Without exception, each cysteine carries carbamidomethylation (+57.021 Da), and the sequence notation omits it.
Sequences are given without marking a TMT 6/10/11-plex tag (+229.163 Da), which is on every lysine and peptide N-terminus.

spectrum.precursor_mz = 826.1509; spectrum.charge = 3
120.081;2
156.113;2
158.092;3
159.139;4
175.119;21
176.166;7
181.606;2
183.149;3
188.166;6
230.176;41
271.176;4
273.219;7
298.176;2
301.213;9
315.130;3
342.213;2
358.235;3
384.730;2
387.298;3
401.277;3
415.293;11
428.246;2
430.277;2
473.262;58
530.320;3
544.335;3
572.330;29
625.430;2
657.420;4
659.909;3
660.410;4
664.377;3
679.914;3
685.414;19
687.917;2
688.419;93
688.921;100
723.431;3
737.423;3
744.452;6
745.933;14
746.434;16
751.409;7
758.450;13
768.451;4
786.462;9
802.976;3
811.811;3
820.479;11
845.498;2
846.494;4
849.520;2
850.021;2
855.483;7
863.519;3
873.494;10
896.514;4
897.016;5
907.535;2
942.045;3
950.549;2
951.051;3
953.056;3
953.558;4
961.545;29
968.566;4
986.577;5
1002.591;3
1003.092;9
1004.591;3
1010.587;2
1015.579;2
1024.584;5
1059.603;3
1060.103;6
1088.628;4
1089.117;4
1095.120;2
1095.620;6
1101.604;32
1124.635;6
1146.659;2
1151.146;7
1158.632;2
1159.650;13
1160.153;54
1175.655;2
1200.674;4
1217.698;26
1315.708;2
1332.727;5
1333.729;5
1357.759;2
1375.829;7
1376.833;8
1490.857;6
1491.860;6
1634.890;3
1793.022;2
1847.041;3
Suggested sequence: AGDVITSLN(+0.98)GKPISSFAALR, 99%
Modified residues: deamidation on N9
Theoretical neutral mass: 2475.4103 Da
Precursor error: +8.3 ppm
Share of listed intensity explained: 68%
Backbone bonds with an ion: 18 of 19
Protein: Periplasmic serine endoprotease DegP (degP, P0C0V1)
Taxon: Escherichia coli
Fragment ions:
120.081 F immonium
158.092 y1-NH3
175.119 y1
271.176 y2-NH3
298.176 PIS internal
342.213 y3-NH3
358.235 b2
430.277 y4
473.262 b3
530.320 N(+0.98)GK internal
544.335 a4
572.330 b4
625.430 GKPI internal
657.420 a5
659.909 y10²⁺
660.410 y10²⁺ 13C
664.377 y6
679.914 y11-NH3²⁺
685.414 b5
688.419 y11²⁺
688.921 y11²⁺ 13C
737.423 y12-NH3²⁺
745.933 y12²⁺
746.434 y12²⁺ 13C
751.409 y7
758.450 b11²⁺
768.451 b6-H2O
786.462 b6
820.479 parent-NH3³⁺
845.498 a7
846.494 y8-H2O
855.483 b7-H2O
863.519 b13²⁺
873.494 b7
896.514 y15²⁺
897.016 y15²⁺ 13C
942.045 b15-NH3²⁺
950.549 b15²⁺
951.051 b15²⁺ 13C
953.056 y16²⁺
953.558 y16²⁺ 13C
961.545 y9
968.566 b8-H2O
986.577 b8
1002.591 y17²⁺
1015.579 b16-NH3²⁺
1059.603 b17²⁺
1060.103 y18²⁺
1088.628 y19²⁺
1095.120 b18²⁺
1101.604 b9
1158.632 b10
1375.829 y11
1376.833 y11 13C
1490.857 y12
1491.860 y12 13C

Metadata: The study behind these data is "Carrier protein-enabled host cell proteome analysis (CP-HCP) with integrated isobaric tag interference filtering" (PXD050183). organism=Escherichia coli. Enzyme: trypsin. Fragmentation was carried out by HCD, with Orbitrap Fusion as the instrument.